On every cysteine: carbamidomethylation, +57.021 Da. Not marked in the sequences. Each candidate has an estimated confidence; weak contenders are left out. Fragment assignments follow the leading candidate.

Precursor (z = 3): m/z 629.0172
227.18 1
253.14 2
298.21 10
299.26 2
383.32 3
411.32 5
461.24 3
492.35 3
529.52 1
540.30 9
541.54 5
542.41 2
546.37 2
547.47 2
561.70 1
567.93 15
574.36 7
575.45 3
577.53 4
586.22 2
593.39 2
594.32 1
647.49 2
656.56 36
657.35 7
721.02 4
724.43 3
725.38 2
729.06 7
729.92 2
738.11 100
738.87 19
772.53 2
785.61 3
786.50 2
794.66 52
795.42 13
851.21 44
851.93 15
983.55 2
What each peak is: y4 (540.30) | y6 (724.43) | y7 (795.42) | y9 (983.55) | y11²⁺ (577.53) | y13²⁺ (656.56) | y14²⁺ (738.11) | y15²⁺ (794.66) | y16²⁺ (851.21) | y16³⁺ (567.93) | b3 (298.21) | b4 (411.32) | b5 (574.36) | y13-H2O²⁺ (647.49) | y14-H2O²⁺ (729.06) | a4 (383.32) | b5 iso1 (575.45) | y6 iso1 (725.38)
Matches:
  ALLIYGTAVSTAIAPHMR	0.99
Backbone bonds with an ion: 9 of 17 | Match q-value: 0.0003 | Protein: RRM domain-containing protein (TCDM_04393, V5BL51) | Residues: 21-38 | Neutral mass: 1884.030 Da

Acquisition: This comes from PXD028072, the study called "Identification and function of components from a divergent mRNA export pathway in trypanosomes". The origin of the sample is Trypanosoma cruzi Dm28c. Cleaved with trypsin. MS used: LTQ Orbitrap XL ETD. Low-resolution MS/MS; allow 0.5 m/z on fragment masses.